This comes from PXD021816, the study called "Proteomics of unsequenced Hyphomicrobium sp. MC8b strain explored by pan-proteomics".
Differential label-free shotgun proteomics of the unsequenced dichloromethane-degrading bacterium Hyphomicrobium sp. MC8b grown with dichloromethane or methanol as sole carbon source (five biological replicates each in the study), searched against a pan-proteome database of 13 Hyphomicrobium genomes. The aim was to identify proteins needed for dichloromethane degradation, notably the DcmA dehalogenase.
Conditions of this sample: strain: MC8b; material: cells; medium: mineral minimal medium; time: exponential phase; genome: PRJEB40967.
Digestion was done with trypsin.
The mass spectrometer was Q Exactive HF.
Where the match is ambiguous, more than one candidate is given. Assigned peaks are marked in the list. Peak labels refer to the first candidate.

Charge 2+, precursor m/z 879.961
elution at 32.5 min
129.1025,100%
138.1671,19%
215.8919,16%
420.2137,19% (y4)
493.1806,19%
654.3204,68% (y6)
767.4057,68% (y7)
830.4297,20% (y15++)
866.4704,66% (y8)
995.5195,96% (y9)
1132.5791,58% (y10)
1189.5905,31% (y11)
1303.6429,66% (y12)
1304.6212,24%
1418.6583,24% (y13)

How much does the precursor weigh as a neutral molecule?
1757.907 Da, i.e. (m/z − 1.00728) × 2.

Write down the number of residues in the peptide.
Peptide length = 16 residues.

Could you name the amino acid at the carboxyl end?
That is arginine (R).

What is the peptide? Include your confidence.
#1 VKLDNGHEVIAYTSGR - 0.99

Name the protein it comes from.
Translation initiation factor IF-1 (infA, A0A1I7NPZ7, Hyphomicrobium facile), residues 24 to 39 (not unique: other genes encoding it, 1).

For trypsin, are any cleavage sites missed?
The peptide has 1, after K2.

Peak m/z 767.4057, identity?
m/z 767.4057 represents y7, namely the last 7 residues (IAYTSGR), charge 1+.

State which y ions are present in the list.
y4, y6, y7, y8, y9, y10, y11, y12, y13 and y15.